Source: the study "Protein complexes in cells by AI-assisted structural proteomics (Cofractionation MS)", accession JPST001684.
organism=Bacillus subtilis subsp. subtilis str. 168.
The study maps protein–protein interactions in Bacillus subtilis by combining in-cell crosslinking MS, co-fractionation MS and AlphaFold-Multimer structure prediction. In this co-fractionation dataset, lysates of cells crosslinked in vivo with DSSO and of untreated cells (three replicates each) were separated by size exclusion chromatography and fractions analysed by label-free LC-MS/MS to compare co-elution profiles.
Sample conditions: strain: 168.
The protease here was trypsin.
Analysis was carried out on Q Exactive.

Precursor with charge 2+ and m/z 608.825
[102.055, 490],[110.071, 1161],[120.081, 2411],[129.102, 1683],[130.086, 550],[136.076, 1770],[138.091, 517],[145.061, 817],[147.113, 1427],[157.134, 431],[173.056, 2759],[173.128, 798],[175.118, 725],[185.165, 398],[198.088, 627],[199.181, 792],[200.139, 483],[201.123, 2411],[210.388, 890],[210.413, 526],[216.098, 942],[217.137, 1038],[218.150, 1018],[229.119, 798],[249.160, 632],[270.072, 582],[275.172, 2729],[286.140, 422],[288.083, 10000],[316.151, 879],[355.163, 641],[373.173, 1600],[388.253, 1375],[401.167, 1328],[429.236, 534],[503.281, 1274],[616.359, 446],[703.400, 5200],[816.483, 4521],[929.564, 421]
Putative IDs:
1. DGDIISIDIGAK (0.99)
PTMs: none
Elemental formula: C52H89N13O20
Bond coverage: 9 of 11
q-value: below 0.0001
Residues whose order the peaks leave open: D1-G2, S6-I7
Assigned peaks:
y1: 147.11
y2: 218.15
y3: 275.17
y4: 388.25
y5: 503.28
y7: 703.40
y8: 816.48
y9: 929.56
b2: 173.06
b3: 288.08
b4: 401.17
y1-H2O: 129.10
y1-NH3: 130.09
y2-H2O: 200.14
y2-NH3: 201.12
b3-H2O: 270.07
a2: 145.06
a4: 373.17
int(DI): 229.12
int(GDI): 286.14
int(SID): 316.15
int(DIIS): 429.24